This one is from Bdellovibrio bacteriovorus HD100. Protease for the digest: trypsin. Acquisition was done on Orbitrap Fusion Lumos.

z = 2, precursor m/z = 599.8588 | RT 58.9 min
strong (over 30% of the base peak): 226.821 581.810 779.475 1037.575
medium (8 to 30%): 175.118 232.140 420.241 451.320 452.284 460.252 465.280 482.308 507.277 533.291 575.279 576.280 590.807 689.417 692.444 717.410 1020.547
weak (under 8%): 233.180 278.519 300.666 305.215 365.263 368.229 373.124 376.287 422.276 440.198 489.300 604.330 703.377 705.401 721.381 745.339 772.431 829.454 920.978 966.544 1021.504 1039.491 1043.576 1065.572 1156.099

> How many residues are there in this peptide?
Its length is 8 residues.

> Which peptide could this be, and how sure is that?
- [TMTpro]-DSPLPPLR (0.98)

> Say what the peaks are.
  175.12 y1
  305.22 tag ion
  368.23 y3-NH3
  420.24 b1
  465.28 y4-NH3
  482.31 y4
  507.28 b2
  604.33 b3
  689.42 a4
  692.44 y6
  717.41 b4
  779.48 y7